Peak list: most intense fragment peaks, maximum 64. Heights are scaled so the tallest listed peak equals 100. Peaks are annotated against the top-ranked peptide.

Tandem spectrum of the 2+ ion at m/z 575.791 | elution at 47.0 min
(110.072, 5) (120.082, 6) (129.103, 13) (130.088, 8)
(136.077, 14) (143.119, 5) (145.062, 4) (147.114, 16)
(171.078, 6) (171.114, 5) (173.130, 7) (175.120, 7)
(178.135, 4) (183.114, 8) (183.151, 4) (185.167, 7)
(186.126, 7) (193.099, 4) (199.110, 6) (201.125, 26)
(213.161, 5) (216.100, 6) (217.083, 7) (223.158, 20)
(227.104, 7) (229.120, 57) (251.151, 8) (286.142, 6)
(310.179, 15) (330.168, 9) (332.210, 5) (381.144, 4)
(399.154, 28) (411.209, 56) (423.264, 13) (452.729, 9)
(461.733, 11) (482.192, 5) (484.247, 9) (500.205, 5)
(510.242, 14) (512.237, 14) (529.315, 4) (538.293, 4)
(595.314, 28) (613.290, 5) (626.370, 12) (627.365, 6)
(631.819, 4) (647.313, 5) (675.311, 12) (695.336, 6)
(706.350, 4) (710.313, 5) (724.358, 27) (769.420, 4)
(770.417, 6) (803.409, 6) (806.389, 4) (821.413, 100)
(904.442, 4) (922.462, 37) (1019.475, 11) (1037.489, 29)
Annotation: 147.114 [y1 +K] | 310.179 [y2 +Y] | 423.264 [y3 +I] | 538.293 [y4 +D] | 595.314 [y5 +G] | 724.358 [y6 +E] | 821.413 [y7 +P] | 411.209 [y7++] | 922.462 [y8 +T] | 461.733 [y8++] | 1037.489 [y9 +D] | 229.120 [b2 +ID] | 330.168 [b3 +T] | 613.290 [b6 +PEG] | 129.103 [y1-H2O] | 130.088 [y1-NH3] | 706.350 [y6-H2O] | 803.409 [y7-H2O] | 904.442 [y8-H2O] | 452.729 [y8-H2O++] | 1019.475 [y9-H2O] | 510.242 [y9-H2O++] | 710.313 [b7-H2O] | 201.125 [a2] | 171.114 [int. TP-CO] | 199.110 [int. TP] | 217.083 [int. DT] | 227.104 [int. PE] | 286.142 [int. GDI] | 399.154 [int. PEGD] | 512.237 [int. PEGDI] | 136.077 [Y immonium]
Peptide call: IDTPEGDIYK, high, 99%
Mods: none
Formula: C51H79N11O19
Share of listed intensity explained: 74%
Cleavages seen: 9 of 9
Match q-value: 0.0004
Observed mass: 1149.567 Da
Order not shown by the fragments: none

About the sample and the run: Digestion of the proteins employed trypsin. Precursors were fragmented using HCD; instrument: Orbitrap Fusion Lumos.